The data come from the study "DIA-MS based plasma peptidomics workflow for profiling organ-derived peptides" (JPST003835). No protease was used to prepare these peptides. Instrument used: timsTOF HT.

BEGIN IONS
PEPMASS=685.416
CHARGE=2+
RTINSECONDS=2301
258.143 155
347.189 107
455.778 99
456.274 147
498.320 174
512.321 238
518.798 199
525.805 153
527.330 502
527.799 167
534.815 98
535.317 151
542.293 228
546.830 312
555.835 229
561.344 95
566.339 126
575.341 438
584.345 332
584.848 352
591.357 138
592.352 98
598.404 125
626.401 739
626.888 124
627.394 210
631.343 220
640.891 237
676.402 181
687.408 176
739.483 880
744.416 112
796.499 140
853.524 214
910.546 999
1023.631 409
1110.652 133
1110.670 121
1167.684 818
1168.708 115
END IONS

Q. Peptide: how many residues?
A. A total of 15 residues.

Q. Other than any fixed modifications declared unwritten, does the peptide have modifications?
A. Nope.

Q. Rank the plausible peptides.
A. GRTVIVLGGGISGLA [99%]

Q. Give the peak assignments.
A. {"y4": 347.189, "y8": 631.343, "y9": 744.416, "b5": 527.330, "b6": 626.401, "b7": 739.483, "b8": 796.499, "b9": 853.524, "b10": 910.546, "b10^2": 455.778, "b11": 1023.631, "b11^2": 512.321, "b12": 1110.670, "b12^2": 555.835, "b13": 1167.684, "b13^2": 584.345, "b14^2": 640.891, "b12-18^2": 546.830, "b13-18^2": 575.341, "a6": 598.404, "precursor-18^2": 676.402, "int. GIS": 258.143, "b13^2 13C": 584.848}

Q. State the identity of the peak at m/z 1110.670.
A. Ion: b12. m/z: 1110.670. Corresponds to the first 12 residues (GRTVIVLGGGIS), charge 1+.

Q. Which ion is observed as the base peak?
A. For m/z 910.546, the assignment is b10: the first 10 residues (GRTVIVLGGG), charge 1+.

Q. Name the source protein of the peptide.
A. Protoporphyrinogen oxidase (Ppox, P51175), residues 2 to 16.